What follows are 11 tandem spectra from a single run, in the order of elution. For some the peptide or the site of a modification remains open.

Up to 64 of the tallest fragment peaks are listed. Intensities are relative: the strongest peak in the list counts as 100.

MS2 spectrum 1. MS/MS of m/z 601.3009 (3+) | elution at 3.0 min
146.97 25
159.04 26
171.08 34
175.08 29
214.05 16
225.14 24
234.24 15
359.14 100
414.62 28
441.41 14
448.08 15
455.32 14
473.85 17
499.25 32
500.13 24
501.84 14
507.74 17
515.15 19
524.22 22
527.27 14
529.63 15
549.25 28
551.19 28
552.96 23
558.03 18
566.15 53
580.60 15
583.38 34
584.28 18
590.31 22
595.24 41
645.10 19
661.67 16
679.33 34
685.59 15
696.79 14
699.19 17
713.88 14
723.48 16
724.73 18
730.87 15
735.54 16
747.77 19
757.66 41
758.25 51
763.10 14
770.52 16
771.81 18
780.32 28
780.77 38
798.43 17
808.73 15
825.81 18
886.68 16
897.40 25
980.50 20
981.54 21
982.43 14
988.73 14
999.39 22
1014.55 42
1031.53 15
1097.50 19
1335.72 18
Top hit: VSTSGSSVDSSKKTSESK isolated at M+1
Estimated confidence: 99%
Order not shown by the fragments: V1-T3, S6-V8, S10-K12, T14-E16
Fragment ions:
m/z 757.66: y15^2
m/z 595.24: p-H2O^3
m/z 679.33: y6
m/z 549.25: y10^2
m/z 551.19: y5
m/z 159.04: a2
m/z 146.97: y1
m/z 981.54: y9
m/z 685.59: y13^2
m/z 234.24: y2
m/z 982.43: y9 M+1
m/z 713.88: y14^2

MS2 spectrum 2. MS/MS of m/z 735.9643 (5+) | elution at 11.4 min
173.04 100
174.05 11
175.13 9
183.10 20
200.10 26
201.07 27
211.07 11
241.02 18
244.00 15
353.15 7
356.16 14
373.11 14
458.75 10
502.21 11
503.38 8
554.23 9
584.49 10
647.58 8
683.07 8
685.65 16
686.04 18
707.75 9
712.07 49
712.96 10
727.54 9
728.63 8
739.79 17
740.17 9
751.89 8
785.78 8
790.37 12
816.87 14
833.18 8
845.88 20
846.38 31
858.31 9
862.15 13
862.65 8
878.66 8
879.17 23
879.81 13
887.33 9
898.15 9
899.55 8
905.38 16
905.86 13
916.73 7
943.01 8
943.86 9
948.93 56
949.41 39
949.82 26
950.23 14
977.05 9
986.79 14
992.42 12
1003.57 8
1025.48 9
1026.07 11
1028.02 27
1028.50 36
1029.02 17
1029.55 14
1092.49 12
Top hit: SLEEDQEPIVSHQKPGKGHSNAFQDRLGASQER isolated at M+1
Estimated confidence: 90%
Order not shown by the fragments: S1-L2, E3-E7, P8-H12, Q13-K14, P15-R33
Fragment ions:
m/z 173.04: a2
m/z 948.93: y26^3
m/z 1028.50: y19^2
m/z 201.07: b2
m/z 879.17: b16-H2O^2 or y24^3
m/z 183.10: b2-H2O
m/z 1092.49: b20^2 or y20^2
m/z 502.21: y4-NH3
m/z 683.07: b12^2
m/z 899.55: y8-NH3

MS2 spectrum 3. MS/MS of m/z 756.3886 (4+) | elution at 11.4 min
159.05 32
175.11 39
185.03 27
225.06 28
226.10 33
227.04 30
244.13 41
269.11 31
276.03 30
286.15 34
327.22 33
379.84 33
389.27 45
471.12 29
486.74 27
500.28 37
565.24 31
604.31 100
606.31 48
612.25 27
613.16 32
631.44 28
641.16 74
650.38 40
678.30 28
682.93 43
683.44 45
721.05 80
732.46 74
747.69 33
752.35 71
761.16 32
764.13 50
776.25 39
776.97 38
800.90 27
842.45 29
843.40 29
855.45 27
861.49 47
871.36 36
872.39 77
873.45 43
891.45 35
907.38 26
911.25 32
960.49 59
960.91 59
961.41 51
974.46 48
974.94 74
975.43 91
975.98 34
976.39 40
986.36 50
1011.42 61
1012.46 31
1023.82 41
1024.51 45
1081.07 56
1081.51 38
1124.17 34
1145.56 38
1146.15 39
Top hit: ERPQKHSHEIFRDSSLVNEQSQITR isolated at M+1
Estimated confidence: 98%
Order not shown by the fragments: E1-R2, P3-H8, E9-L16, S21-Q22, I23-T24
Fragment ions:
m/z 604.31: y5
m/z 975.43: y8
m/z 732.46: y6
m/z 1011.42: y17^2
m/z 1081.07: b18^2
m/z 974.46: b16^2
m/z 861.49: y7
m/z 389.27: y3
m/z 1024.51: b17^2
m/z 175.11: y1
m/z 1145.56: b19^2
m/z 286.15: b2
m/z 843.40: y7-H2O

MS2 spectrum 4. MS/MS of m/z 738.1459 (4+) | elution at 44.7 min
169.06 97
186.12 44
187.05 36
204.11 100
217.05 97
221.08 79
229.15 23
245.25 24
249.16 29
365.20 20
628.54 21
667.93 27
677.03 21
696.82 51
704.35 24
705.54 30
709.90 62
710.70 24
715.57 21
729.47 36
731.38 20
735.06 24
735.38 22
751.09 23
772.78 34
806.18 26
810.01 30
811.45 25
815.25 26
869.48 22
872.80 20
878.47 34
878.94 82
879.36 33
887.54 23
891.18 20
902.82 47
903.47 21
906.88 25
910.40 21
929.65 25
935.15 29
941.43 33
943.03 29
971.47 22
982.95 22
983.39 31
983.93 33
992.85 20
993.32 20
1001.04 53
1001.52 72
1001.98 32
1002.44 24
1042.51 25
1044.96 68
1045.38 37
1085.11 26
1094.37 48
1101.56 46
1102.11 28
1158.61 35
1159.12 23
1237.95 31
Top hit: LMGGFKNLSPSFSRPASTIARPNMALGK isolated at M+1
Estimated confidence: 60%
Competing matches: LMGGFKNLSPSFSRPASTIARPN[+0.9840]MALGK 25%
The 1 Da shift has two readings: isotope or deamidation.
Fragment ions, assuming the first:
m/z 204.11: y2
m/z 217.05: a2
m/z 1001.52: y19^2
m/z 1044.96: y20^2
m/z 696.82: y20^3
m/z 186.12: y2-H2O
m/z 1045.38: b10
m/z 1158.61: b22^2 or y22^2
m/z 772.78: y22^3 or b22^3
m/z 878.47: b25^3
m/z 935.15: b27^3
m/z 667.93: y19^3
m/z 815.25: y23^3
m/z 245.25: b2
m/z 869.48: y8-NH3
m/z 731.38: b7-NH3

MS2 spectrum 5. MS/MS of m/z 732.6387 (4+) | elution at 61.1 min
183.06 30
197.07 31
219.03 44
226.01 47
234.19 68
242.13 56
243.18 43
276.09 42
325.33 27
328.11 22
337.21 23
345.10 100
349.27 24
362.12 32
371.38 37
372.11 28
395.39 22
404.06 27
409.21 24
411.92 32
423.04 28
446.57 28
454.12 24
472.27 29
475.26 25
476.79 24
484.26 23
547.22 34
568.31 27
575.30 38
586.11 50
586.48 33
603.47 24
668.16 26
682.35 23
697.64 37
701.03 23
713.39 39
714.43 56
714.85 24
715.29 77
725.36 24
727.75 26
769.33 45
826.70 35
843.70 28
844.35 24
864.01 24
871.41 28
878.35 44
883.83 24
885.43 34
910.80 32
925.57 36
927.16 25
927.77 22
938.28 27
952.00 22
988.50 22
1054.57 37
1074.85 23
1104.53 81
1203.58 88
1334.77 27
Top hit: FAKVENQYQLLKLETNEFQQLQSK isolated at M+1
Estimated confidence: 99%
Order not shown by the fragments: K3-E5, N6-Q7, Y8-L11, K12-E17, F18-Q20, S23-K24
Fragment ions:
m/z 345.10: b6^2 or y3-NH3
m/z 1203.58: b10-H2O
m/z 234.19: y2
m/z 219.03: b2
m/z 878.35: y7
m/z 575.30: b5
m/z 362.12: y3
m/z 1334.77: b11
m/z 927.16: y23^3
m/z 475.26: y4
m/z 409.21: b7^2
m/z 952.00: b16-NH3^2 or b16-H2O^2

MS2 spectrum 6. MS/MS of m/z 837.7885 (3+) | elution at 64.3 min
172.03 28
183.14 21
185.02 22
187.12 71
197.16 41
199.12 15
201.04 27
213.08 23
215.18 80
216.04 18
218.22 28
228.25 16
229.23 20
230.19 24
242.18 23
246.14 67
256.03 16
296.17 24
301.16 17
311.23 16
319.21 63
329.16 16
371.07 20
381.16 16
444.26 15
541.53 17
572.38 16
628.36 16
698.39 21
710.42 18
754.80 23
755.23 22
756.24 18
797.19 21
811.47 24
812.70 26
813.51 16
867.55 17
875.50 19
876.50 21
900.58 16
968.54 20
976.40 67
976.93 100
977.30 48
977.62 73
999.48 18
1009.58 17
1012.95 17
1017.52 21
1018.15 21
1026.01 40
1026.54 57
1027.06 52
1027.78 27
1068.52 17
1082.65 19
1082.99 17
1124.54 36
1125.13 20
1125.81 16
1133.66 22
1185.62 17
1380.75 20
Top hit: KKLSDLQTQLSHEIQSDVLTIN isolated at M+1
Estimated confidence: 90%
Order not shown by the fragments: K1-D5, L6-E13, S16-D17, I21-N22
Fragment ions:
m/z 976.93: b17^2
m/z 246.14: y2
m/z 1026.54: b18^2
m/z 811.47: b14^2
m/z 754.80: b13^2
m/z 1082.65: b19^2
m/z 875.50: b15^2
m/z 541.53: b14^3 or y5-H2O
m/z 329.16: y3-H2O
m/z 572.38: b5

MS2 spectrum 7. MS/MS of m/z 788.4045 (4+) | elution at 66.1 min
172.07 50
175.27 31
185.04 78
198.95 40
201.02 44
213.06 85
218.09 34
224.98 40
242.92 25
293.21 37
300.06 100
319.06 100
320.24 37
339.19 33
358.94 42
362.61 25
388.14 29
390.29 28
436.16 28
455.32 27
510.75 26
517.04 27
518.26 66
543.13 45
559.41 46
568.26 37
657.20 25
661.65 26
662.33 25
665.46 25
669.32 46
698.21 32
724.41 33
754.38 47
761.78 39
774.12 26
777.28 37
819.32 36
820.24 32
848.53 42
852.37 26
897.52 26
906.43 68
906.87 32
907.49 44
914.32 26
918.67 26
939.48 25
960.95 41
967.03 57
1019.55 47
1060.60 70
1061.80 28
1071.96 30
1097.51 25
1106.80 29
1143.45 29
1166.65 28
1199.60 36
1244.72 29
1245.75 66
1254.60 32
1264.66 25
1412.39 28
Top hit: unassigned

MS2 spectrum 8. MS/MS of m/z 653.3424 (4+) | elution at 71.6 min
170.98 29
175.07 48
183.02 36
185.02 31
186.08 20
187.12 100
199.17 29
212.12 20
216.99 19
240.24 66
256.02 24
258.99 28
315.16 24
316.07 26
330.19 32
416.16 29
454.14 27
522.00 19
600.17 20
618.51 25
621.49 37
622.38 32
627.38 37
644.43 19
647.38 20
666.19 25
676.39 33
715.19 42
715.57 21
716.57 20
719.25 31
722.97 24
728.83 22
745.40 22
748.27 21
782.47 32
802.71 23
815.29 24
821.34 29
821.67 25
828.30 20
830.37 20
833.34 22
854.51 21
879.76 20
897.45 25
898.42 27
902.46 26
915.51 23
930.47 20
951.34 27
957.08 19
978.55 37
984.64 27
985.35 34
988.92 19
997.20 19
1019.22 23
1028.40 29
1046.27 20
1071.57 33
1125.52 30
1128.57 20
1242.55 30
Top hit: ESGSEKPSEDVLVKVFEKFGEIR isolated at M+1
Estimated confidence: 80%
Fragment ions:
m/z 175.07: y1
m/z 715.19: b7
m/z 621.49: y5
m/z 676.39: y11^2
m/z 782.47: y13^2
m/z 1125.52: y19^2
m/z 1028.40: b10-H2O
m/z 256.02: b3-H2O
m/z 600.17: b6-H2O
m/z 1046.27: b10
m/z 216.99: b2

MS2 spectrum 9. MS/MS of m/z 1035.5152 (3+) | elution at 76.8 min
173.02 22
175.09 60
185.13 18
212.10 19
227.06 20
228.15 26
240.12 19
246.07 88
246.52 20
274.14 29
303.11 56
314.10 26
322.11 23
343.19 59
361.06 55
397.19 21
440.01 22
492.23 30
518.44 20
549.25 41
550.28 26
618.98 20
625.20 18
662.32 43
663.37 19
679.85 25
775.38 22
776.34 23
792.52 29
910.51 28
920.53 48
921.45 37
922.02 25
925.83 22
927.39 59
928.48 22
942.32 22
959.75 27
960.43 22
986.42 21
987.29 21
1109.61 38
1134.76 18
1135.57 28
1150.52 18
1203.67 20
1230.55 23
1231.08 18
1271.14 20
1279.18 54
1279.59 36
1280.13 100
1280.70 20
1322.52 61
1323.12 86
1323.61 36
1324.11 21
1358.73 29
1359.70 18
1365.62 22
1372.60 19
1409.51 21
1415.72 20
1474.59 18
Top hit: C[+57.0215]LSVSPGGQWLVSGSDDGSLRLWEVATAR isolated at M+1
Estimated confidence: 90%
Order not shown by the fragments: C1-L2, G7-Q9, W10-L11, S13-D17, G18-A28
Fragment ions:
m/z 246.07: y2 or a2
m/z 1323.12: y25^2
m/z 175.09: y1
m/z 343.19: b3-H2O
m/z 361.06: b3
m/z 1279.18: y24^2
m/z 1109.61: y20^2
m/z 1358.73: y12
m/z 274.14: b2
m/z 910.51: y17^2
m/z 228.15: y2-H2O
m/z 679.85: y12^2
m/z 1230.55: y23^2
m/z 960.43: y18^2
m/z 1415.72: y27^2
m/z 1372.60: y26^2
m/z 1359.70: y12 M+1

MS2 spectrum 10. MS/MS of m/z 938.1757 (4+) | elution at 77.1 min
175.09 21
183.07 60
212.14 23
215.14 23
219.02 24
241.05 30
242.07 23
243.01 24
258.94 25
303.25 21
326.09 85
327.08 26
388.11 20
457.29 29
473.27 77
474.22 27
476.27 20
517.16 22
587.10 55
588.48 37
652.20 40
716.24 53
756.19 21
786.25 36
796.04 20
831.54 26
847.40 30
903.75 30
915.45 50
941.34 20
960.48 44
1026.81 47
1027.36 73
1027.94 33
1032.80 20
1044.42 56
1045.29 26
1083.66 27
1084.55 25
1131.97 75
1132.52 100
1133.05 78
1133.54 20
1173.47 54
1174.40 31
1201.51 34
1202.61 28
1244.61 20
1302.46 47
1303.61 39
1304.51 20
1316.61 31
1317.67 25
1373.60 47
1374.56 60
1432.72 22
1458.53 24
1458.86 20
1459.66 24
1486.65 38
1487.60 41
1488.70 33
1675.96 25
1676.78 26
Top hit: IEREEEEEEEALPLDMMDEDDLQLMKDLGQR isolated at M+1
Estimated confidence: 80%
Competing matches: IEREEEEEEEALPLDMMDEDDLQ[+0.9840]LMKDLGQR 10%
The 1 Da shift has two readings: isotope or deamidation.
Fragment ions, assuming the first:
m/z 1132.52: y19^2
m/z 473.27: y4
m/z 1044.42: b8
m/z 587.10: b9^2
m/z 1173.47: b9
m/z 716.24: y6
m/z 915.45: b7
m/z 1026.81: y17^2
m/z 1302.46: b10
m/z 1373.60: b11
m/z 960.48: y8
m/z 1487.60: b12 M+1
m/z 652.20: b10^2
m/z 1303.61: b10 M+1
m/z 1486.65: b12
m/z 588.48: y5
m/z 786.25: b6
m/z 1201.51: y10
m/z 1316.61: y11
m/z 1174.40: b9 M+1
m/z 903.75: y15^2
m/z 847.40: y7
m/z 1202.61: y10 M+1
m/z 1083.66: y18^2
m/z 474.22: y4 M+1
m/z 1045.29: b8 M+1
m/z 1675.96: y28^2 or y14
m/z 1317.67: y11 M+1
m/z 243.01: b2
m/z 215.14: a2
m/z 303.25: y2
m/z 175.09: y1

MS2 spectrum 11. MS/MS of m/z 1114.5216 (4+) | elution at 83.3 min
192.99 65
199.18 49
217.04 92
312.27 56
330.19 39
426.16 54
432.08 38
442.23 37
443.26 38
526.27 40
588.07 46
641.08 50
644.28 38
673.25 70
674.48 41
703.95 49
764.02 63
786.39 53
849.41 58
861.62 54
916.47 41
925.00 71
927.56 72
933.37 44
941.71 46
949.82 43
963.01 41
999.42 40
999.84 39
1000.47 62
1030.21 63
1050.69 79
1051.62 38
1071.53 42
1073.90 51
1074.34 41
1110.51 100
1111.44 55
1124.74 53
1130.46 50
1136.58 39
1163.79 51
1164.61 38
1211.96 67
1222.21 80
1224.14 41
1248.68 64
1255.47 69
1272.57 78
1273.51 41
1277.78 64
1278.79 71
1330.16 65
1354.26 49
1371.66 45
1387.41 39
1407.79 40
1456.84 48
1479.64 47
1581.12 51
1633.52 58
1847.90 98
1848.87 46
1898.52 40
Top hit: GYFNEELSEILSDPSDDTKGFFDPNTEEN[+0.9840]LTYLQLKER
Estimated confidence: 50%
Competing matches: GYFNEELSEILSDPSDDTKGFFDPN[+0.9840]TEENLTYLQLKER 30%
The fragments leave the site open.
Fragment ions, assuming the first:
m/z 1222.21: y20^2
m/z 1050.69: y8
m/z 1272.57: y21^2
m/z 1278.79: y10
m/z 673.25: y5
m/z 1330.16: y22^2
m/z 786.39: y6
m/z 1163.79: y9
m/z 1581.12: y27^2
m/z 1479.64: y25^2 or b13-H2O
m/z 949.82: y7
m/z 1407.79: y11
m/z 1164.61: y9 M+1
m/z 432.08: y3
m/z 1051.62: y8 M+1

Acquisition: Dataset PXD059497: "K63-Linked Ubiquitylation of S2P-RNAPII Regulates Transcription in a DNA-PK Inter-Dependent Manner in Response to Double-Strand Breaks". In terms of species, the sample is from Homo sapiens. Recorded for this sample: strain: U2OS; material: cell lysate immunoprecipitate; treatment: neocarzinostatin; time: 2 h; antibody: S2P-RNAPII; extract: immunoprecipitation, on-bead digestion. The protein sample was treated with trypsin for digestion. The instrument was Orbitrap Fusion Lumos, and the fragmentation method was HCD. Fragment m/z values are accurate only to about 0.5.